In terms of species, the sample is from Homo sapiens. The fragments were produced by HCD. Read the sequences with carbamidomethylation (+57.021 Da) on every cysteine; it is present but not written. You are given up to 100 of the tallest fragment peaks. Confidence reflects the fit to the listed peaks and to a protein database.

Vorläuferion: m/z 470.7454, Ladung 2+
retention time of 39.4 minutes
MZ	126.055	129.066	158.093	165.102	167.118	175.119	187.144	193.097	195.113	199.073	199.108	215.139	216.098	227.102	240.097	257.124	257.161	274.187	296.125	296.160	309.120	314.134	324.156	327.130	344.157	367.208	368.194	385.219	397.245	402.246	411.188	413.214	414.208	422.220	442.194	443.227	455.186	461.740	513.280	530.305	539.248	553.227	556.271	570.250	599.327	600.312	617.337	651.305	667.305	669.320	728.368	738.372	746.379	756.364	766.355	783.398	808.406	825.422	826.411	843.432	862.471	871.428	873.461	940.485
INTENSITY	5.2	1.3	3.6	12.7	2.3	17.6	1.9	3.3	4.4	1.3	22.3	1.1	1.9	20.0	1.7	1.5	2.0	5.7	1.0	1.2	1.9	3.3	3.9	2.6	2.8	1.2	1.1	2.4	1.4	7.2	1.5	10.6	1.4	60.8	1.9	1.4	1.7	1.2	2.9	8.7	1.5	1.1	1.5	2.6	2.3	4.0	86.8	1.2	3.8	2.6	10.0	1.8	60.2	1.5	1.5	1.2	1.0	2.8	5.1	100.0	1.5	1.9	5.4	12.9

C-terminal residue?
Arginine (R)

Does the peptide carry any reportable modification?
None to report.

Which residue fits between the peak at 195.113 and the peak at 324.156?
The match is glutamate (E): gap 129.043, residue mass 129.043.

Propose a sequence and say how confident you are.
1. PPESQQVR: 99%

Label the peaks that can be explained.
158.093 = y1-NH3 | 167.118 = a2 | 175.119 = y1 | 195.113 = b2 | 199.108 = int. PE-CO | 216.098 = int. SQ | 227.102 = int. PE | 257.124 = int. QQ | 257.161 = y2-NH3 | 274.187 = y2 | 296.125 = int. PES-H2O | 296.160 = a3 | 314.134 = int. PES | 324.156 = b3 | 344.157 = int. SQQ | 385.219 = y3-NH3 | 402.246 = y3 | 411.188 = b4 | 413.214 = y7-H2O^2 | 422.220 = y7^2 | 442.194 = int. PESQ | 443.227 = int. SQQV | 461.740 = precursor-H2O^2 | 513.280 = y4-NH3 | 530.305 = y4 | 539.248 = b5 | 570.250 = int. PESQQ | 599.327 = y5-H2O | 600.312 = y5-NH3 | 617.337 = y5 | 667.305 = b6 | 669.320 = int. PESQQV | 728.368 = y6-H2O | 746.379 = y6 | 825.422 = y7-H2O | 826.411 = y7-NH3 | 843.432 = y7 | 940.485 = precursor